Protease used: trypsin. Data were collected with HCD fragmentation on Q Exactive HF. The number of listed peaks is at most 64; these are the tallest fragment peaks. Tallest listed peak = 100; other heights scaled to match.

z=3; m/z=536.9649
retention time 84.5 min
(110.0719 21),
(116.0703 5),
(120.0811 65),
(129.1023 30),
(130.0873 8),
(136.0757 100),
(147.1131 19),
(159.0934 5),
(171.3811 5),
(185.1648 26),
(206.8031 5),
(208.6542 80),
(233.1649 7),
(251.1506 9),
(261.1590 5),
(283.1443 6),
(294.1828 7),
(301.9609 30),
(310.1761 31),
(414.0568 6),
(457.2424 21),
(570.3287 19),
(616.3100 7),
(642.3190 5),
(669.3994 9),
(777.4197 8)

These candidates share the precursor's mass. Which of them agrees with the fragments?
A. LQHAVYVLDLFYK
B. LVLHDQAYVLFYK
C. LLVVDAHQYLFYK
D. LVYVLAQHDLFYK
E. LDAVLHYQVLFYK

Pick B, LVLHDQAYVLFYK. Matched ions (b and y): 4 for A, 7 for B, 5 for C, 4 for D and 5 for E.

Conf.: very high
Fragment assignments: 110.0719 imm. H, 120.0811 imm. F, 129.1023 y1-H2O, 130.0873 y1-NH3, 136.0757 imm. Y, 147.1131 y1, 185.1648 a2, 233.1649 internal LF-CO, 251.1506 internal LH, 261.1590 internal LF, 310.1761 y2, 457.2424 y3, 570.3287 y4, 642.3190 y10++, 669.3994 y5, 777.4197 b7